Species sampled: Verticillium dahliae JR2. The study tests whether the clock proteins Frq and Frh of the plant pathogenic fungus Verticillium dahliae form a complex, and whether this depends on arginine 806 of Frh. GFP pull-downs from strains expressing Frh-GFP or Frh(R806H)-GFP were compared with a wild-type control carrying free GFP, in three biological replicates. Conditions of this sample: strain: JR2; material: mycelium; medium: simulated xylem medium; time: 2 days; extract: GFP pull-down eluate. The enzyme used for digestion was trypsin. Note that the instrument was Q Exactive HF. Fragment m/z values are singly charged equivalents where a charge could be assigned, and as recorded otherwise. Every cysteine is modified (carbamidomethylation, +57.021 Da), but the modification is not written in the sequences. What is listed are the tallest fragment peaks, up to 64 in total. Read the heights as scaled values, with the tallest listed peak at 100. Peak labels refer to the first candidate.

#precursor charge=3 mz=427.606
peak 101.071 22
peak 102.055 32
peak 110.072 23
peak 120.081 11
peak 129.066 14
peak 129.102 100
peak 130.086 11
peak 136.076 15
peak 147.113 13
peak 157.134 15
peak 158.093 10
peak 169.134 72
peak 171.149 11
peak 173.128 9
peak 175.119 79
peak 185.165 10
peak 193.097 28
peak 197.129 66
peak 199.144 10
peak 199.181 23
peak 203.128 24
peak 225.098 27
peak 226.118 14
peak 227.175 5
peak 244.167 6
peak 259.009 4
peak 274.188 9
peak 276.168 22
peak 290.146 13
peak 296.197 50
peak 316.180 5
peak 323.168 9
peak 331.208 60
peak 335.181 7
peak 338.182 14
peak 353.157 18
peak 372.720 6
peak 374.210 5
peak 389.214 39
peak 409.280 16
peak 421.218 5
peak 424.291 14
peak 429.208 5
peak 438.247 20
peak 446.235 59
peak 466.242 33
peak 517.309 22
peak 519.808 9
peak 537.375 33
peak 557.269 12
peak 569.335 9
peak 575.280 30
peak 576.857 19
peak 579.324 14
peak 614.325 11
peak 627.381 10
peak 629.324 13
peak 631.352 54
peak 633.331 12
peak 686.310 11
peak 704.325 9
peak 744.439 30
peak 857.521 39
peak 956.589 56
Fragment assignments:
m/z 175.119: y1 +R
m/z 290.146: y2 +D
m/z 389.214: y3 +V
m/z 517.309: y4 +K
m/z 631.352: y5 +N
m/z 316.180: y5++
m/z 744.439: y6 +I
m/z 372.720: y6++
m/z 857.521: y7 +I
m/z 956.589: y8 +V
m/z 576.857: y10++ +PV
m/z 424.291: b4
m/z 537.375: b5 +I
m/z 158.093: y1-NH3
m/z 614.325: y5-NH3
m/z 296.197: int. PVV
m/z 409.280: int. PVVI
Putative IDs: {"KPVVIINKVDR": 0.99}
PTMs: none
Calculated monoisotopic mass: 1279.7976 Da
Share of listed intensity explained: 34%
Cleavages seen: 9 of 10
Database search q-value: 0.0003
Taxon: Verticillium dahliae
Precursor neutral mass: 1279.796 Da
Residues whose order the peaks leave open: P2-V3